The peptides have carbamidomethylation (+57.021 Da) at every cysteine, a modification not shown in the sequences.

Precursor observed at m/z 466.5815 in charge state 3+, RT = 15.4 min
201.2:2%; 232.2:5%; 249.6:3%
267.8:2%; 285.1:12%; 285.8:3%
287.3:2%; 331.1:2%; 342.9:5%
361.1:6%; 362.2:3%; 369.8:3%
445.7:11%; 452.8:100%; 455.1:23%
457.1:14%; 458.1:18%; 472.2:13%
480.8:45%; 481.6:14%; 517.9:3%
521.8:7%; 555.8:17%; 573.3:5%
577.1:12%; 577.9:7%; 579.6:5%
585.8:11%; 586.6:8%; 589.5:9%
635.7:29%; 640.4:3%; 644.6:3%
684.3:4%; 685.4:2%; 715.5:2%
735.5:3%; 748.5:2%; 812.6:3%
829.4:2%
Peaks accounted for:
y2	232.2
y3	361.1
y6	684.3
y6++	342.9
y9++	521.8
y10++	585.8
y11++	635.7
b7	829.4
y10-H2O++	577.1
y6 M+1	685.4
Peptide matches:
1) KVQMVKDAHEGR	0.98
Modified residues: none
Calculated monoisotopic mass: 1396.7245 Da
Bond coverage: 7 of 11
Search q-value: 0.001
Stretches of unproven order: M4-K6, A8-H9, G11-R12

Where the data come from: The runs appear to be MaxQuant result tables from an Orbitrap Elite acquisition labelled 'Sol', possibly a soluble fraction, numbered 2 to 6. The digestion used trypsin. MS2 resolution: low (0.5 m/z tolerance).